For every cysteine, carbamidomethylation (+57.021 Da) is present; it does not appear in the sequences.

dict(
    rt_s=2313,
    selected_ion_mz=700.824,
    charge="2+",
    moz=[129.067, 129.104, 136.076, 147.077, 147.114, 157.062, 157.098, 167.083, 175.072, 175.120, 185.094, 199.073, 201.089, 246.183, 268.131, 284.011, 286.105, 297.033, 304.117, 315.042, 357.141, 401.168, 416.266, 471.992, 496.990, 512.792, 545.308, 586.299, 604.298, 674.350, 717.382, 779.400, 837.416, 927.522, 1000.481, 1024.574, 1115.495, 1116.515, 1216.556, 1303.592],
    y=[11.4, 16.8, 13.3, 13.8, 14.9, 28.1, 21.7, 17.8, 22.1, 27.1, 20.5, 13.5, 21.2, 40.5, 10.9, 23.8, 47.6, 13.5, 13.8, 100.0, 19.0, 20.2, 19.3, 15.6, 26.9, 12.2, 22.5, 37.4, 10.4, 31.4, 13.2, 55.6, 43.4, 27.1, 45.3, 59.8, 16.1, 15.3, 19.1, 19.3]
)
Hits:
#1 PSTDYYQ[Deamidated]ELQR [99%]
Modifications: deamidation on Q7 | Formula: C61H89N15O23 | Theoretical neutral mass: 1399.6256 Da | Share of listed intensity explained: 39% | Cleavages seen: 8 of 10 | Taxon: Homo sapiens | Residues the ladder does not order: T3-D4, L9-Q10
Assigned peaks:
* 136.076 = Imm-Y
* 157.098 = a2
* 167.083 = b2-18
* 175.120 = y1
* 185.094 = b2
* 268.131 = b3-18
* 286.105 = int STD-18
* 304.117 = int STD
* 401.168 = b4
* 416.266 = y3
* 545.308 = y4
* 674.350 = y5
* 837.416 = y6
* 1000.481 = y7
* 1216.556 = y9
* 1303.592 = y10

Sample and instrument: The origin of the sample is Homo sapiens. Peptides were fragmented with HCD.